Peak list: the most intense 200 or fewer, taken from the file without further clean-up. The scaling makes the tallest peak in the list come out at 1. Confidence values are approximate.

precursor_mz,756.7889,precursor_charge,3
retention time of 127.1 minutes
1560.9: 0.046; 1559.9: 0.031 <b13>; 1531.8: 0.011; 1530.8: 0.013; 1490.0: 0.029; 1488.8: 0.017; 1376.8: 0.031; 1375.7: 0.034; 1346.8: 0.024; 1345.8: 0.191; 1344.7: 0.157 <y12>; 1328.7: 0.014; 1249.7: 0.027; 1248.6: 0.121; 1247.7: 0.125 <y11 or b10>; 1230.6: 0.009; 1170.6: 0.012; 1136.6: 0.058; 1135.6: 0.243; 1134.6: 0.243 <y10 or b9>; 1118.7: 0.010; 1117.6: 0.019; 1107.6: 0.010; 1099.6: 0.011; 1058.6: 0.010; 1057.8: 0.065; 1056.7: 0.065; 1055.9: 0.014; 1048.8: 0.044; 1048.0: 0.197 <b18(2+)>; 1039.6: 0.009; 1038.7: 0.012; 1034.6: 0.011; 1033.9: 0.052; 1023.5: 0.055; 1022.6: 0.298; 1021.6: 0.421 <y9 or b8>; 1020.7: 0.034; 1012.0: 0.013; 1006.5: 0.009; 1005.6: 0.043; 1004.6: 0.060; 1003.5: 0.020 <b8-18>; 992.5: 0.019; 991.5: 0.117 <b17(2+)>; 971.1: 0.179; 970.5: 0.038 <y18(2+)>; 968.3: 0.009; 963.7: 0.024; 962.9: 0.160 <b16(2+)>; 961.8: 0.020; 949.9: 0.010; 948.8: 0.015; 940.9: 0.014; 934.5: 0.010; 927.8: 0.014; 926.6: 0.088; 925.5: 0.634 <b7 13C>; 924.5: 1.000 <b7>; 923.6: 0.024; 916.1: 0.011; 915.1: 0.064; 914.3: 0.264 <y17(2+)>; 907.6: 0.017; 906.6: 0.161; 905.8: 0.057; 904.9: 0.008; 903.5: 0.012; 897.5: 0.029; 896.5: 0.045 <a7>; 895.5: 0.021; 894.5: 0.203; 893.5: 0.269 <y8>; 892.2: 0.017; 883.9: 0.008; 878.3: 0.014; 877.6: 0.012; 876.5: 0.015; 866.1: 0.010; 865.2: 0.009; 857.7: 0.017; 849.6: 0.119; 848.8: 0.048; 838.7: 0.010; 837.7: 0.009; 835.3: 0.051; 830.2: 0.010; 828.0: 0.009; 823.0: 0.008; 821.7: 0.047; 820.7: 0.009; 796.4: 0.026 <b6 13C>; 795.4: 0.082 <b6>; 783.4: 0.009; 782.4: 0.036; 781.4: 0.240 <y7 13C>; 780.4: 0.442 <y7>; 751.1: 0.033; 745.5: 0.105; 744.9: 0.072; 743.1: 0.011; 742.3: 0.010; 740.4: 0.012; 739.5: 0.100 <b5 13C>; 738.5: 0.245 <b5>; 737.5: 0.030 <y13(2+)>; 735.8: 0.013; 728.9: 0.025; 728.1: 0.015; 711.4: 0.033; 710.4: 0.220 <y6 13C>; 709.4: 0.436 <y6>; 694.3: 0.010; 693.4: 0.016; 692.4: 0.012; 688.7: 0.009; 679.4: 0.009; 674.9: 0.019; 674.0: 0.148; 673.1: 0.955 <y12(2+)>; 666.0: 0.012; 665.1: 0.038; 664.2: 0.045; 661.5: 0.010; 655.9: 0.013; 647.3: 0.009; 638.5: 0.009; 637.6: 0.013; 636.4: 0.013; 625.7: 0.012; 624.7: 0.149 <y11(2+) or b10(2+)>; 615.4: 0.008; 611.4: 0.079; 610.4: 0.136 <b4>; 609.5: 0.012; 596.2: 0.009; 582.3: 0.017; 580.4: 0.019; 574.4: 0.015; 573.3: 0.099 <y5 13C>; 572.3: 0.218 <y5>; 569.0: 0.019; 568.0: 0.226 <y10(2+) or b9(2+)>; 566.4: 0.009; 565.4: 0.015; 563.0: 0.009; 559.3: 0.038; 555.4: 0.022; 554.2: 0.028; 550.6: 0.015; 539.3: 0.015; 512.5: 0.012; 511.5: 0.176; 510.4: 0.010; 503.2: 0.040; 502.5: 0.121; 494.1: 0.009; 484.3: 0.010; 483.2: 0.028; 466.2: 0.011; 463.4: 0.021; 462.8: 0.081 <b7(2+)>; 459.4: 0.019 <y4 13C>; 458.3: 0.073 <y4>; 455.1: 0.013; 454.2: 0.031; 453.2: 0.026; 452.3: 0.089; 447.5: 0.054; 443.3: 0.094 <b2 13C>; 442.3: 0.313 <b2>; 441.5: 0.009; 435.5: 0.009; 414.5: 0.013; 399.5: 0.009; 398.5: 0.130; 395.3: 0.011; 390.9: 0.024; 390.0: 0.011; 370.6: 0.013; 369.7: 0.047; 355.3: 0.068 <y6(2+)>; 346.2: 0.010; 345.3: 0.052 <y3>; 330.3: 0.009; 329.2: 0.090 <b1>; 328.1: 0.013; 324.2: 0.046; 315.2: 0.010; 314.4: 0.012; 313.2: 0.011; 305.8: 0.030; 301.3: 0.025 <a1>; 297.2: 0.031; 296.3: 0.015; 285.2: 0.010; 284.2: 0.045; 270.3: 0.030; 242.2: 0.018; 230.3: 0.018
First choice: [TMT6plex]-VLPAQGEPLIQLAHNLGLR
Conf.: near certain
Also possible: none in contention
Elemental formula: C100[13C]4H175N28[15N]O27; Calculated monoisotopic mass: 2267.3317 Da; Mass error: +5.8 ppm; Matched intensity: 60%; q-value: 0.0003; Precursor neutral mass: 2267.345 Da; Order taken from the database: P3-A4, P8-Q11

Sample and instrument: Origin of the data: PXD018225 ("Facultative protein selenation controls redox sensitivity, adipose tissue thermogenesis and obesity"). Sample source (organism): Mus musculus. The protein sample was treated with trypsin for digestion. The fragmentation method was CID, and the measurements were made on LTQ Orbitrap Velos. MS2 resolution: low (0.5 m/z tolerance).